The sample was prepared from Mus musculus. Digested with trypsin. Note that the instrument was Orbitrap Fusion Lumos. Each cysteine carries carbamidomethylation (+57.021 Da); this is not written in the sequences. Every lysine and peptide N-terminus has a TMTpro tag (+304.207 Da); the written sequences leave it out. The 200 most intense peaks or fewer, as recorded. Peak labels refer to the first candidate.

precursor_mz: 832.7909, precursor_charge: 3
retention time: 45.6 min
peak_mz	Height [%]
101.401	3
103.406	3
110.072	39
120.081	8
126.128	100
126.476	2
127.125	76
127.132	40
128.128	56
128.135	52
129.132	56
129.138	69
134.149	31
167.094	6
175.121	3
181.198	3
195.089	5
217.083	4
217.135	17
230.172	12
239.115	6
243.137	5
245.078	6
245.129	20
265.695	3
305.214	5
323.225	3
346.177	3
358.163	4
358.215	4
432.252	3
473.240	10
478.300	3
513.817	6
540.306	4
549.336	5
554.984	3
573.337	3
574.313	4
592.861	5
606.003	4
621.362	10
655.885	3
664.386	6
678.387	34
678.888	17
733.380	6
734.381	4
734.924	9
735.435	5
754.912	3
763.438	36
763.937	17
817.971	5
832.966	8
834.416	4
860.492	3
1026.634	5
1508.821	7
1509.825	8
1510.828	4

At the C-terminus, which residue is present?
Leucine or isoleucine (L/I)

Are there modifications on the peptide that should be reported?
The answer is no.

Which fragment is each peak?
733.380 -> y6 | 834.416 -> y7 | 478.300 -> b3²⁺ | 1026.634 -> b4 | 513.817 -> b4²⁺ | 549.336 -> b5²⁺ | 592.861 -> b6²⁺ | 621.362 -> b7²⁺ | 678.387 -> b8²⁺ | 734.924 -> b9²⁺ | 763.438 -> b10²⁺ | 243.137 -> y2-H2O | 358.163 -> y3-H2O | 1508.821 -> b10-NH3 | 167.094 -> GH-CO internal | 195.089 -> GH internal | 217.083 -> DE-CO internal | 217.135 -> PF-CO internal | 239.115 -> HT internal | 245.078 -> DE internal | 245.129 -> PF internal | 346.177 -> TPF internal | 358.215 -> PFL internal | 473.240 -> PFLD internal | 110.072 -> imm(H) | 120.081 -> imm(F) | 305.214 -> tag ion | 126.128 -> reporter | 127.125 -> reporter | 127.132 -> reporter | 128.128 -> reporter | 128.135 -> reporter | 129.132 -> reporter | 129.138 -> reporter | 134.149 -> reporter | 678.888 -> b8²⁺ 13C | 734.381 -> y6 13C | 763.937 -> b10²⁺ 13C | 1509.825 -> b10-NH3 13C | 1510.828 -> b10-NH3 13C2

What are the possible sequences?
KSMAASGNLGHTPFLDEL (very strong, 99%)

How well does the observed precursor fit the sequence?
Referenced to the computed m/z of 832.7853, the error is +6.8 ppm.